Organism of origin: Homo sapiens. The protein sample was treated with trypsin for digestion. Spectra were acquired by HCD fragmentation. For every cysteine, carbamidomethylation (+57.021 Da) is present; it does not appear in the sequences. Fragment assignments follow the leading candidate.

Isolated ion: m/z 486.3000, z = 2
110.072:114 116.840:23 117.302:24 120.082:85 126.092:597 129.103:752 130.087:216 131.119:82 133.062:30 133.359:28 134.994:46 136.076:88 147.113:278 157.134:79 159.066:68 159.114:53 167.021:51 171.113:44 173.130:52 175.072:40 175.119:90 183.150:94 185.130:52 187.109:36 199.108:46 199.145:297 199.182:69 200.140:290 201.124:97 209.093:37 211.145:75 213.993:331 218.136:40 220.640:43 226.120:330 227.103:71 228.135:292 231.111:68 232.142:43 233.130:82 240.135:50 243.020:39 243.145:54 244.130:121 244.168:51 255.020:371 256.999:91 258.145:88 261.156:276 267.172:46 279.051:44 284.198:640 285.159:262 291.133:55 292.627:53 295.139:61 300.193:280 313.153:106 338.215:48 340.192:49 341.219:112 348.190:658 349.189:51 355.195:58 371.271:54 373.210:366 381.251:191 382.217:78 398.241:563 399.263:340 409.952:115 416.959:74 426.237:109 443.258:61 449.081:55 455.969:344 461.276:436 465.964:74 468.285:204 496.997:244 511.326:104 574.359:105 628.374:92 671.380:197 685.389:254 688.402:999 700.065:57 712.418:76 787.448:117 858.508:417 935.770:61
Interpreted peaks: y1 147.113; y2 261.156; y3 348.190; y4 461.276; y5 574.359; y6 688.402; b2 284.198; b3 398.241; b4 511.326; y1-H2O 129.103; y1-NH3 130.087; y2-H2O 243.145; y2-NH3 244.130; y4-H2O 443.258; y6-NH3 671.380; b2-NH3 267.172; internal NIL 341.219
First choice: (+42.01)-IKNILSNK, about even; else IK(+42.01)NILSNK, about even
From protein: Protein-arginine deiminase type-4 (PADI4, Q9UM07)
Residues: 526-533